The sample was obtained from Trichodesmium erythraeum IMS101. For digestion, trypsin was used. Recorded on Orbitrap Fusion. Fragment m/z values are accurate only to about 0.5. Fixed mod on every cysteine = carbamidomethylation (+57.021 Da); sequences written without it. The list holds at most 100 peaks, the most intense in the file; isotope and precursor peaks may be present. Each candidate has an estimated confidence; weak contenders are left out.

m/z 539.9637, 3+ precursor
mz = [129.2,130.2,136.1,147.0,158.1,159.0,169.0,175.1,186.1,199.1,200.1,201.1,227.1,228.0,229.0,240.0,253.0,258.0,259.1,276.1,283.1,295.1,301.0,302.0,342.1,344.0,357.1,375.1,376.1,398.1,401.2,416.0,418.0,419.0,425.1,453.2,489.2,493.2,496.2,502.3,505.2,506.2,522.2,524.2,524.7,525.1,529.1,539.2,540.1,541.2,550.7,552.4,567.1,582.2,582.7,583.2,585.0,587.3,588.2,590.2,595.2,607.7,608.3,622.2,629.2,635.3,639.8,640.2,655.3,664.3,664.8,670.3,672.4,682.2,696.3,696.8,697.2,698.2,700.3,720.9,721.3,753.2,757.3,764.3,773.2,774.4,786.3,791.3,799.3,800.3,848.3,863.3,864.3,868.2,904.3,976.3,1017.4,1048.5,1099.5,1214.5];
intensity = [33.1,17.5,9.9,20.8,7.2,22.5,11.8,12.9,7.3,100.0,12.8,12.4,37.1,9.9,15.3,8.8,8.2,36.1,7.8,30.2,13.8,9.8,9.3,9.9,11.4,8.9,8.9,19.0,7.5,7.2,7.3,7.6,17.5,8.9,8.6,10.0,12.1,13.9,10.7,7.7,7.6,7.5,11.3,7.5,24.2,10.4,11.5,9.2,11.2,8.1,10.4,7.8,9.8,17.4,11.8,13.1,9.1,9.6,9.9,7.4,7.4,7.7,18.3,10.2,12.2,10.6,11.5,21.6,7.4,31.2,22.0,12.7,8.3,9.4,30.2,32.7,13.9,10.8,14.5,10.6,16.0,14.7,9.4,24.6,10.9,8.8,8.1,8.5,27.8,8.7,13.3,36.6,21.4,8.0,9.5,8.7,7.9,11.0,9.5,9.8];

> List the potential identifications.
1) ILLDDGKVEM[+15.9949]LVEK: 0.99

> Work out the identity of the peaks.
199.1 → a2
227.1 → b2
863.3 → y7
258.0 → y2-H2O
129.2 → y1-H2O
696.8 → y12++
276.1 → y2
764.3 → y6
524.7 → y9++
640.2 → y11++
864.3 → y7 isotope
147.0 → y1
375.1 → y3
582.2 → y10++
753.2 → y13++
1048.5 → y9
496.2 → y8++
635.3 → y5
622.2 → b11++
502.3 → y13+++

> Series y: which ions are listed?
y1, y2, y3, y5, y6, y7, y8, y9, y10, y11, y12 and y13.

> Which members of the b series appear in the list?
b2 and b11.

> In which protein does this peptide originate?
Pyruvate kinase (Tery_2926, Q110I2), residues 127 to 140.